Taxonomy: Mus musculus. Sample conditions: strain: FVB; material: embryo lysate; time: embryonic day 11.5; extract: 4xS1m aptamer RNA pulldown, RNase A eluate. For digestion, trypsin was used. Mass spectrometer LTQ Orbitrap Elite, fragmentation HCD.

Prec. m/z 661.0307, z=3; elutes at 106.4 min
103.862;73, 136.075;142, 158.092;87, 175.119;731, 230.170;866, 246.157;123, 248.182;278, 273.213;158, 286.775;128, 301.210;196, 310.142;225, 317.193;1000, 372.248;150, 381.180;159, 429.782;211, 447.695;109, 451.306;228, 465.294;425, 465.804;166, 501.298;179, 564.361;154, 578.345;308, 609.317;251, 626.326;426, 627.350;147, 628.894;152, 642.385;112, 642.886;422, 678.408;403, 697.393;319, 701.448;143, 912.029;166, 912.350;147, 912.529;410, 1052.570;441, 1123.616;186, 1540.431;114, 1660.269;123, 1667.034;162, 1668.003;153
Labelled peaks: 175.119 [y1 +R], 246.157 [y2 +A], 317.193 [y3 +A], 626.326 [y6 +PPD], 697.393 [y7 +A], 301.210 [b1 +[+229.1629]-A], 372.248 [b2 +A], 501.298 [b3 +E], 429.782 [b4++ +K[+229.1629]], 465.294 [b5++ +A], 578.345 [b7++ +PE], 642.886 [b8++ +E], 678.408 [b9++ +A], 158.092 [y1-NH3], 609.317 [y6-NH3], 912.529 [b5-NH3], 273.213 [a1], 310.142 [PPD internal], 381.180 [APPD internal], 230.170 [whole tag], 465.804 [b5++ 13C]
Peptide: [+229.1629]-AAEK[+229.1629]APEEAPPDAAR, 0.99
Formula: C80[13C]8H143N21[15N]2O28; Mass error: +1.0 ppm; Matched intensity: 70%; Source protein: Protein lin-28 homolog A (Lin28a, Q8K3Y3); Protein's organism: Mus musculus; Order taken from the database: P6-E7, P10-D12